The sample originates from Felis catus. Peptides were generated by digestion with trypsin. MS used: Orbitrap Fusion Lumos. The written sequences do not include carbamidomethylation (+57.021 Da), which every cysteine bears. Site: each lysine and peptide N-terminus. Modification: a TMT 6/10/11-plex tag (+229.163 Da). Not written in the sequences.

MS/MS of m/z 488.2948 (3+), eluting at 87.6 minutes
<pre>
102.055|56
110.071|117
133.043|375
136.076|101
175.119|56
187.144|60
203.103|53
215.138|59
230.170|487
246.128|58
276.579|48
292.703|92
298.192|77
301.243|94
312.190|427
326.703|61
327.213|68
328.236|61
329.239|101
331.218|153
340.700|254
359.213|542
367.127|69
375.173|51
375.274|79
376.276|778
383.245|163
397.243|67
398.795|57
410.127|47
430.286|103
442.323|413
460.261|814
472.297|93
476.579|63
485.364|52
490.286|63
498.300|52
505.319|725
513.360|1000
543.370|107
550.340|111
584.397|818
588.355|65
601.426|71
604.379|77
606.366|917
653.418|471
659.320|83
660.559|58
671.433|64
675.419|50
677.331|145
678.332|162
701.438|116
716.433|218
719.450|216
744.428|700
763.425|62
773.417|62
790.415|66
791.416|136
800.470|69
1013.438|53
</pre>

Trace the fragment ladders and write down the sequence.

Given a precursor m/z of 488.2948 and a charge of 3+, the neutral mass equals 1461.863 Da.

From a start of water plus a proton (19.018), the y ions read from the C-terminal end:
y1 376.276: +357.258 = K(+229.16)
y2 505.319: +129.043 = E
y3 606.366: +101.047 = T
y4 719.450: +113.084 = L/I
The whole peptide (MH+) lies 743.42 above the last y ion, matching a stretch of undetermined residues

b series from the N-terminal end, starting value H+ (1.007):
b1 329.239: +328.232 = V with the terminal +229.16
b2 442.323: +113.084 = L/I
b3 513.360: +71.037 = A
b4 584.397: +71.037 = A
b5 744.428: +160.031 = C(+57.02)

The peptide comes out as VLAACLTEK, calculated mass 1461.863 Da. The mass differences alone cannot distinguish L from I.

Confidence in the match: secure
Peak labels: 102.055 [imm E]; 133.043 [imm C(cam)]; 187.144 [int(LT-CO)]; 215.138 [int(LT)]; 230.170 [whole tag]; 301.243 [a1]; 329.239 [b1]; 375.173 [int(CLT)]; 376.276 [y1]; 442.323 [b2]; 485.364 [a3]; 505.319 [y2]; 513.360 [b3]; 584.397 [b4]; 588.355 [y3-H2O]; 606.366 [y3]; 701.438 [y4-H2O]; 716.433 [a5]; 719.450 [y4]; 744.428 [b5]